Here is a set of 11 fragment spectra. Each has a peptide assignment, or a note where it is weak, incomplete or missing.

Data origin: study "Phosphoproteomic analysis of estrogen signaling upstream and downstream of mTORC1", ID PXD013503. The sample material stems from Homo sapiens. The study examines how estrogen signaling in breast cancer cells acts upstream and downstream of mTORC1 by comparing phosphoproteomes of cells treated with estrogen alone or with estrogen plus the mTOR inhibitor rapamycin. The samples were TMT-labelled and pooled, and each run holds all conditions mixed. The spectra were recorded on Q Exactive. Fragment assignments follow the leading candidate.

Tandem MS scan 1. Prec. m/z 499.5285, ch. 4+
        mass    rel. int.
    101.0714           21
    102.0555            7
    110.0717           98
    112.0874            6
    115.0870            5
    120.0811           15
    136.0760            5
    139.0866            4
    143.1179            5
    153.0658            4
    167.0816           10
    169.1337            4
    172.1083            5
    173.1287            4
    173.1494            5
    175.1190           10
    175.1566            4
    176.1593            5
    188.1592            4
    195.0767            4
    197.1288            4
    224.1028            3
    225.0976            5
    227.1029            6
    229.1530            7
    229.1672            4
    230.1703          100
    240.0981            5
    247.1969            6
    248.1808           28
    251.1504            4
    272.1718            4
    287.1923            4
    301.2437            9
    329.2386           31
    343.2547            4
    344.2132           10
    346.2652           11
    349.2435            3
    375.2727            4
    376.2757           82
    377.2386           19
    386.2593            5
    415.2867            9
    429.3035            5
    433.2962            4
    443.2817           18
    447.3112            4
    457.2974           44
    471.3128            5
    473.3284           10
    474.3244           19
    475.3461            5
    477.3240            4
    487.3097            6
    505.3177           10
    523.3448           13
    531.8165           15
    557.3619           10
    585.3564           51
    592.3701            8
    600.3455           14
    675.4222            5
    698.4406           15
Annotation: 101.0714 [imm. Q] | 110.0717 [imm. H] | 112.0874 [imm. R-NH3] | 120.0811 [imm. F] | 225.0976 [int. HS] | 230.1703 [tag ion] | 251.1504 [int. LH] | 301.2437 [a1] | 329.2386 [b1] | 376.2757 [y1] | 429.3035 [a2] | 457.2974 [b2] | 523.3448 [y2] | 531.8165 [y7-H3PO4 2+] | 557.3619 [a3] | 585.3564 [b3] | 592.3701 [y3-H3PO4] | 600.3455 [y8-H3PO4 2+] | 698.4406 [b4]
Sequence: (+229.16)-VQQLHSLRNS(+79.97)FK(+229.16) [0.60] / (+229.16)-VQQLHS(+79.97)LRNSFK(+229.16) [0.40]
Measured neutral mass: 1994.085 Da

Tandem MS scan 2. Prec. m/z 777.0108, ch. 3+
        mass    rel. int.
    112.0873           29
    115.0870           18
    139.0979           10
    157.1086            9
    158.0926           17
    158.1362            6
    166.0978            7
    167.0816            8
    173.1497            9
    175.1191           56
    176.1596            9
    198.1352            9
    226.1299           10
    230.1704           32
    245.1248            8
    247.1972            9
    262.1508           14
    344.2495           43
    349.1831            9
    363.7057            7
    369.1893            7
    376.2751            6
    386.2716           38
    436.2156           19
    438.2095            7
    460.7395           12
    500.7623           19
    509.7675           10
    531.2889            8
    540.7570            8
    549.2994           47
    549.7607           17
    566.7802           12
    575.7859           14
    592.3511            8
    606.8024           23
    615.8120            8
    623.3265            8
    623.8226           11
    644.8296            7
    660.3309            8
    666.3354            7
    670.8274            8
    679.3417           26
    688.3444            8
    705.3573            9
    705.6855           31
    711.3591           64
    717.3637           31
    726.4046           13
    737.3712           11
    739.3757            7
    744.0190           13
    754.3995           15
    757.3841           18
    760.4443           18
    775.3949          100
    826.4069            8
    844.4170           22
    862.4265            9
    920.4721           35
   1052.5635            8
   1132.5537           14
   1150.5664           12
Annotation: -
Sequence: no confident match
Measured neutral mass: 2328.011 Da

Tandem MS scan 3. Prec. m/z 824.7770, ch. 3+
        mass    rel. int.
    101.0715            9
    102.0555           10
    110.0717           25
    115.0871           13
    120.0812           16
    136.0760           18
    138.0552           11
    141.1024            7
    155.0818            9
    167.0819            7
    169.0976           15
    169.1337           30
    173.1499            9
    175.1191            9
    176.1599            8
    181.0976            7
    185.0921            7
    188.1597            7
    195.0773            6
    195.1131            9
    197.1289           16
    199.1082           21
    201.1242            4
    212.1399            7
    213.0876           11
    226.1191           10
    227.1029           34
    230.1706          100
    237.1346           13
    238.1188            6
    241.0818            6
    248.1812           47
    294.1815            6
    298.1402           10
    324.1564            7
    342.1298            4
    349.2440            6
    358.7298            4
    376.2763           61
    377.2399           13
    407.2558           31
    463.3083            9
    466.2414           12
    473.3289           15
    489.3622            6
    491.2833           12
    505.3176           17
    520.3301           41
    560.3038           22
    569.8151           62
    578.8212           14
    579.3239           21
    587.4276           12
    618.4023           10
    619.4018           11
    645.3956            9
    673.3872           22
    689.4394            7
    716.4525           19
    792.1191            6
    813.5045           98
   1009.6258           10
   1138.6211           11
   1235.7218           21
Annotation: 102.0555 [imm. E] | 120.0812 [imm. F] | 169.1337 [int. PV-CO] | 185.0921 [int. PD-CO] | 195.1131 [int. PP] | 197.1289 [int. PV] | 199.1082 [int. PE-CO] | 213.0876 [int. PD] | 227.1029 [int. PE] | 230.1706 [tag ion] | 294.1815 [int. PVP] | 324.1564 [int. PEP] | 342.1298 [int. DPE] | 349.2440 [a1] | 358.7298 [y5 2+] | 376.2763 [y1] | 377.2399 [b1] | 407.2558 [y6 2+] | 463.3083 [y2] | 466.2414 [int. PRPD] | 491.2833 [b2] | 505.3176 [y8 2+] | 520.3301 [y3] | 560.3038 [b3-H3PO4] | 619.4018 [y4] | 673.3872 [b4-H3PO4] | 716.4525 [y5] | 813.5045 [y6] | 1009.6258 [y8] | 1138.6211 [b8-H3PO4] | 1235.7218 [y10]
Sequence: (+229.16)-FNS(+79.97)LPRPDPEPVPPVGSK(+229.16) selected as M+1 [0.99]
Modified residues: a TMT 6/10/11-plex tag on the N-terminus, phosphorylation on S3 and a TMT 6/10/11-plex tag on K18
Measured neutral mass: 2471.309 Da (M+1 peak)

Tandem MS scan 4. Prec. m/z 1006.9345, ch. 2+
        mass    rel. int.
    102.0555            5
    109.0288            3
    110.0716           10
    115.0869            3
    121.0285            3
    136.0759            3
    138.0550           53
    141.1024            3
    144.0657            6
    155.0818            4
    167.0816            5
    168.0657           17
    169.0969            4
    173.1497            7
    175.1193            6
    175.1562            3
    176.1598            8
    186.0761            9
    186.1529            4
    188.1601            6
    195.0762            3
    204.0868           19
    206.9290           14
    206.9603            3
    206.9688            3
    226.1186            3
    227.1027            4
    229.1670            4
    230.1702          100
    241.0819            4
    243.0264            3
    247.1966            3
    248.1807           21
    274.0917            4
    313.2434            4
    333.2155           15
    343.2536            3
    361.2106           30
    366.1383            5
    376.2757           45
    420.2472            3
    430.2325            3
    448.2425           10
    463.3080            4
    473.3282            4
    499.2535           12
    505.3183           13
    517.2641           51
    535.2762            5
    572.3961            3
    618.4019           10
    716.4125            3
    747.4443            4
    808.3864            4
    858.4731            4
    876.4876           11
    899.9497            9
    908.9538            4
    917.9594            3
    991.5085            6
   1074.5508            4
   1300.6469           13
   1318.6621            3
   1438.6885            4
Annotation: 102.0555 [imm. E] | 230.1702 [tag ion] | 333.2155 [a1] | 361.2106 [b1] | 376.2757 [y1] | 420.2472 [a2] | 430.2325 [b2-H2O] | 448.2425 [b2] | 505.3183 [y2] | 517.2641 [b3-H3PO4] | 618.4019 [y3] | 747.4443 [y4] | 858.4731 [y5-H2O] | 876.4876 [y5] | 991.5085 [y6] | 1074.5508 [y7-H3PO4] | 1300.6469 [y9-H3PO4]
Sequence: (+229.16)-MSS(+79.97)PET(+79.97)DEEIEK(+229.16) [0.98]
Modified residues: a TMT 6/10/11-plex tag on the N-terminus, phosphorylation on S3, phosphorylation on T6 and a TMT 6/10/11-plex tag on K12
Error: +2.0 ppm
Measured neutral mass: 2011.854 Da

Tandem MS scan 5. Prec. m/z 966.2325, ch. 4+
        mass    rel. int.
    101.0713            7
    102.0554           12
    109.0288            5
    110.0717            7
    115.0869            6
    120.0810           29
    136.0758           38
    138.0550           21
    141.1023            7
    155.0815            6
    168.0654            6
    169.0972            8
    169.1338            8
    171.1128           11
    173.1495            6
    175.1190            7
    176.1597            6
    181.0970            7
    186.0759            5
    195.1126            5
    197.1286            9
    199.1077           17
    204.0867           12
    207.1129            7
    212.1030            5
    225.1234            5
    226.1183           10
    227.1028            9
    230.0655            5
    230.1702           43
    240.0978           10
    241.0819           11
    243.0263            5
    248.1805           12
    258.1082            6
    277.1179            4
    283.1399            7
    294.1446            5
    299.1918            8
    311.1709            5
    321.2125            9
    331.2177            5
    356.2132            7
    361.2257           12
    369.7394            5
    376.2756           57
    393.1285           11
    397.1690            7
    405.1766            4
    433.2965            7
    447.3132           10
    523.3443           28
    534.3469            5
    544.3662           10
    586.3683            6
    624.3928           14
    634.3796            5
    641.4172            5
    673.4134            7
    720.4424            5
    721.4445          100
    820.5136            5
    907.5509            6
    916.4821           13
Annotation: -
Sequence: none found
Measured neutral mass: 3860.901 Da

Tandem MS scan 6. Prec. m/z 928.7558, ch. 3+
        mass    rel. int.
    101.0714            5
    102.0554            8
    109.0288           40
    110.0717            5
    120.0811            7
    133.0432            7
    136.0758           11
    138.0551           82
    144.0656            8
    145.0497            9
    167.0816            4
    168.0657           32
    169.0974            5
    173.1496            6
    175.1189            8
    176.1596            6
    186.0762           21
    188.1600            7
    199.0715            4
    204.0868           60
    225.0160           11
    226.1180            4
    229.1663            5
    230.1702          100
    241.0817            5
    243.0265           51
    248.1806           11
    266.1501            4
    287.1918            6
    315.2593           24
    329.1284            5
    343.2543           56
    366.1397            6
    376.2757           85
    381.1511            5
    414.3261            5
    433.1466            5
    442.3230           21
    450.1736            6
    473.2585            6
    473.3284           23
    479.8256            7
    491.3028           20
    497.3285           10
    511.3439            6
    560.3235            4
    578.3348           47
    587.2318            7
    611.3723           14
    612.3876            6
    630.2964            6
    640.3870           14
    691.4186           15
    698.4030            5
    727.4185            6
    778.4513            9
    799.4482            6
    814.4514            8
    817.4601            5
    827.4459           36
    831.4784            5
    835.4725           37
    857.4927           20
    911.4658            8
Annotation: 101.0714 [imm. Q] | 102.0554 [imm. E] | 133.0432 [imm. C(cam)] | 230.1702 [tag ion] | 287.1918 [b1] | 376.2757 [y1] | 491.3028 [y2] | 497.3285 [b3] | 560.3235 [y3-H2O] | 578.3348 [y3] | 611.3723 [b4] | 691.4186 [y4] | 698.4030 [b5] | 778.4513 [y5] | 799.4482 [a6] | 817.4601 [y6-H2O] | 827.4459 [b6] | 835.4725 [y6]
Sequence: (+229.16)-GPLNSESS(+79.97)NQSLC(+57.02)S(+79.97)VGSLSDK(+229.16) [0.20] / (+229.16)-GPLNSESS(+79.97)NQS(+79.97)LC(+57.02)SVGSLSDK(+229.16) [0.20] / (+229.16)-GPLNSES(+79.97)SNQSLC(+57.02)S(+79.97)VGSLSDK(+229.16) [0.15] / (+229.16)-GPLNSES(+79.97)S(+79.97)NQSLC(+57.02)SVGSLSDK(+229.16) [0.15] / other [0.30]
Measured neutral mass: 2783.246 Da

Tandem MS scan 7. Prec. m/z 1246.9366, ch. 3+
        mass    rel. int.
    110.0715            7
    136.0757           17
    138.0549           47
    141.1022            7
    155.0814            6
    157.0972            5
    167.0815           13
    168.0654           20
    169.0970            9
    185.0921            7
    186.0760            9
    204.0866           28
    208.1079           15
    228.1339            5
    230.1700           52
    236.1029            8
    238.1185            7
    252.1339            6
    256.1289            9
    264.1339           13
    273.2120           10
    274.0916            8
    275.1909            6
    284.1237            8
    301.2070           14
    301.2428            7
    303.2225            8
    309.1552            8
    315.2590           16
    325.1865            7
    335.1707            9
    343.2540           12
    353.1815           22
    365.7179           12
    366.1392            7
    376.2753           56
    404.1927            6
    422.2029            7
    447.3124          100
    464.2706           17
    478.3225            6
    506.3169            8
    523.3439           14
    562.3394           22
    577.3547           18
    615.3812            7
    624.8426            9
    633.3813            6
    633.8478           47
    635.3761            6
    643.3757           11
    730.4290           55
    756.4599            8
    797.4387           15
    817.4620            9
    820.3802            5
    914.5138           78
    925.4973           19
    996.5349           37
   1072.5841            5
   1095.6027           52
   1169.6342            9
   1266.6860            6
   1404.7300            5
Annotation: -
Sequence: not identified
Measured neutral mass: 3737.788 Da

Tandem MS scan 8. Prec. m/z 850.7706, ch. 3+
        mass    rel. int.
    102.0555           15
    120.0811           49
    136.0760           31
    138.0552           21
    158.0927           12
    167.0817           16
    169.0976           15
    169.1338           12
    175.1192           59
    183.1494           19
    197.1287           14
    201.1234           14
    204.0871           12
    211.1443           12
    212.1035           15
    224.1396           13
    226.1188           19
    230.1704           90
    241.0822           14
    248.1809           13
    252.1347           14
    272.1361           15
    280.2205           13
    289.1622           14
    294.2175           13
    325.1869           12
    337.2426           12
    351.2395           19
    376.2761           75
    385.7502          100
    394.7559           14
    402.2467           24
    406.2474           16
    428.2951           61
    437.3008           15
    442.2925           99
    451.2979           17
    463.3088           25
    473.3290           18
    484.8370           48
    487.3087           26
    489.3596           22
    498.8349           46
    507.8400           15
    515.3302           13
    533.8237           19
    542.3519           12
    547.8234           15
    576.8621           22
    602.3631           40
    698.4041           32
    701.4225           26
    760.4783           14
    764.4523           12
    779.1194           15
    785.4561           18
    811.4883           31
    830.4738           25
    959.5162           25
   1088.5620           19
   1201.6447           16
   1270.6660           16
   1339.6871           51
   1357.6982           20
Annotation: -
Sequence: no confident match
Measured neutral mass: 2549.290 Da

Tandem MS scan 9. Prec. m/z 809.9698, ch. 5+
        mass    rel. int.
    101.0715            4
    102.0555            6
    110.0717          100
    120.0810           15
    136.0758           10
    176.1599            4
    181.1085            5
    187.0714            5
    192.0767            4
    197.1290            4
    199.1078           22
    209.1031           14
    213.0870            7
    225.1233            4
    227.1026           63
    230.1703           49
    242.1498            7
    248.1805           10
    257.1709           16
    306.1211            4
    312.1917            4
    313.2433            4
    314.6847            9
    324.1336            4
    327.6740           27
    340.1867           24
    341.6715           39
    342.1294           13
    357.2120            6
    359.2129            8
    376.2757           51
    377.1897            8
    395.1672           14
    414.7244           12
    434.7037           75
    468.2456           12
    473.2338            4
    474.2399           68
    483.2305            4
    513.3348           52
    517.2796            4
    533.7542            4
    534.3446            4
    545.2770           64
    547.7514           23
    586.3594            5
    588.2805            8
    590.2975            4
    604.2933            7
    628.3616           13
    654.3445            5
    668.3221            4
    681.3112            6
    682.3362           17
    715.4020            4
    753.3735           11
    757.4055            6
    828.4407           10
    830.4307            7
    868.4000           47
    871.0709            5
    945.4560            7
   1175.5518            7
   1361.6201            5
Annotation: -
Sequence: no peptide assigned
Measured neutral mass: 4044.813 Da

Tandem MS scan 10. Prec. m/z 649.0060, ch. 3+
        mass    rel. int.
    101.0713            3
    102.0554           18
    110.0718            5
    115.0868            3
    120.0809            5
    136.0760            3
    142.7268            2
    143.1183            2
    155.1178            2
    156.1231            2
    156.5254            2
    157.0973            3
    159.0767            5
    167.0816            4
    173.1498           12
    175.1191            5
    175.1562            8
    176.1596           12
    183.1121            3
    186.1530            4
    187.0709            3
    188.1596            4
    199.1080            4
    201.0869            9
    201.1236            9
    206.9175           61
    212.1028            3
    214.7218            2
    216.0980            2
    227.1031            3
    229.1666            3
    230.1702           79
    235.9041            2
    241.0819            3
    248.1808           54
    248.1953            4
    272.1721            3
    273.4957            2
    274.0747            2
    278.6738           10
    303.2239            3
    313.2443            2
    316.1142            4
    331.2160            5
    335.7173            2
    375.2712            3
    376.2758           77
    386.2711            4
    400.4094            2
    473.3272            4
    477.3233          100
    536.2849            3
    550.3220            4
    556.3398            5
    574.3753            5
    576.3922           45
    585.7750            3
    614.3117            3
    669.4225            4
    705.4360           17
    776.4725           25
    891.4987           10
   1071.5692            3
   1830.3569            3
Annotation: 102.0554 [imm. E] | 159.0767 [int. SA] | 183.1121 [int. LS-H2O] | 187.0709 [int. DA] | 201.0869 [int. AE] | 201.1236 [int. LS] | 230.1702 [tag ion] | 278.6738 [b3-H3PO4 2+] | 316.1142 [int. AED] | 376.2758 [y1] | 386.2711 [b1] | 477.3233 [y2] | 536.2849 [b8-H3PO4 2+] | 556.3398 [b3-H3PO4] | 576.3922 [y3] | 669.4225 [b4-H3PO4] | 705.4360 [y4] | 776.4725 [y5] | 891.4987 [y6] | 1071.5692 [b8-H3PO4]
Sequence: (+229.16)-RTS(+79.97)LSAEDAEVTK(+229.16) [0.50] / (+229.16)-RTSLS(+79.97)AEDAEVTK(+229.16) [0.35] / (+229.16)-RT(+79.97)SLSAEDAEVTK(+229.16) [0.15]
Measured neutral mass: 1943.996 Da

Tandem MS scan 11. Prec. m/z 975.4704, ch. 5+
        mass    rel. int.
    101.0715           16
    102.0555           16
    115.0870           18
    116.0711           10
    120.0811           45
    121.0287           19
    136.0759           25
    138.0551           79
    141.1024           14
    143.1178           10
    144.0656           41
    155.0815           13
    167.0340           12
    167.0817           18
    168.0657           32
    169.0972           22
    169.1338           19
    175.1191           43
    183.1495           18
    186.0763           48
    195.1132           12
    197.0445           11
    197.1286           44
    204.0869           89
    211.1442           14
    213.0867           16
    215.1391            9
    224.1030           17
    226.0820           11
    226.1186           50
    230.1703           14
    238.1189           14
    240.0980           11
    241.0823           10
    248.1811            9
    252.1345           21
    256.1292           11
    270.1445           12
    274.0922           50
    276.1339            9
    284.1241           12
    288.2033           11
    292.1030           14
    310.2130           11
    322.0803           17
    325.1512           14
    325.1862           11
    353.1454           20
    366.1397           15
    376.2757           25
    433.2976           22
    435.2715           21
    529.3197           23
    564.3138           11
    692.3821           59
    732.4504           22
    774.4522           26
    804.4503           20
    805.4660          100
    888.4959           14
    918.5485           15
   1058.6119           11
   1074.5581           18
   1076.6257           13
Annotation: -
Sequence: not identified
Measured neutral mass: 4872.316 Da